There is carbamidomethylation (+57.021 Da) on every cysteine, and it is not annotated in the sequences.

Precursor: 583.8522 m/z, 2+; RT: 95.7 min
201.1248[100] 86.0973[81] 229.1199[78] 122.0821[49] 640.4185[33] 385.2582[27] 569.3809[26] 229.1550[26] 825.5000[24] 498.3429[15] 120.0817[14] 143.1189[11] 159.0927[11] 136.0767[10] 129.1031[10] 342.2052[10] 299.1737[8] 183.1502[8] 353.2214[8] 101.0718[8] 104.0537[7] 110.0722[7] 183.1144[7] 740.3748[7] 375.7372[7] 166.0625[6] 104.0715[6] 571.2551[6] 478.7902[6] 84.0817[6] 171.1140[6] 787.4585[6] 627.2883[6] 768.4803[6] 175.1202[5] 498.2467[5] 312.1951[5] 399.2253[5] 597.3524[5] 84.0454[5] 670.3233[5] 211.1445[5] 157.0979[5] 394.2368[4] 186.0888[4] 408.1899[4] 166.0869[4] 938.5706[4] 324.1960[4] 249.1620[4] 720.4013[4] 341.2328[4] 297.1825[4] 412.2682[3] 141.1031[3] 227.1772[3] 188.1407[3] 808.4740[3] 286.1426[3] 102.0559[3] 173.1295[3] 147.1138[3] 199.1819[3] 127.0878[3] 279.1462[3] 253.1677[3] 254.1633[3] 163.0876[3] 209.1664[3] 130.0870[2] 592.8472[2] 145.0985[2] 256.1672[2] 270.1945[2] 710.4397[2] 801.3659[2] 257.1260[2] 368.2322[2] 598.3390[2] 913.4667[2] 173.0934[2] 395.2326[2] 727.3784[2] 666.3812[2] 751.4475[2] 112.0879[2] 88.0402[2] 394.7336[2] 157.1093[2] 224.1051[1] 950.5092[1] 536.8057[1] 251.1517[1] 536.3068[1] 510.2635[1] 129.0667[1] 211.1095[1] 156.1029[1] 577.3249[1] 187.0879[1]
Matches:
- DLLGQAAIRPL: near certain, 99%
Chemical formula: C52H91N15O15 | Mass error: +6.8 ppm | Matched intensity: 62% | Bond coverage: 8 of 10 | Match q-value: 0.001 | Termini: one end was not made by the enzyme | Stretches of unproven order: D1-L2, P10-L11
Matched peaks:
84.0454  Imm-Q-NH3
86.0973  Imm-L/I
88.0402  a1
101.0718  Imm-Q
112.0879  Imm-R-NH3
143.1189  int(LG-CO)
171.1140  int(LG)
186.0888  int(GQ)
199.1819  int(LL-CO)
201.1248  a2
211.1095  b2-H2O
211.1445  y2-H2O
227.1772  int(LL)
229.1199  b2
229.1550  y2
254.1633  int(RP)
256.1672  int(AAI)
257.1260  int(GQA)
270.1945  int(IR)
299.1737  int(LGQ)
324.1960  b3-H2O
341.2328  int(AIR)
342.2052  b3
368.2322  y3-NH3
385.2582  y3
399.2253  b4
412.2682  int(AAIR)
498.3429  y4
510.2635  b5-NH3
569.3809  y5
640.4185  y6
751.4475  y7-NH3
768.4803  y7
808.4740  y8-NH3
825.5000  y8

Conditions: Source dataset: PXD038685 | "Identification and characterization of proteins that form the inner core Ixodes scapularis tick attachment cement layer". Species in the dataset: Ixodes scapularis and Oryctolagus cuniculus. Recorded for this sample: extract: urea protein extract, trypsin digest. The protease here was trypsin. Mass spectrometer: Q Exactive HF.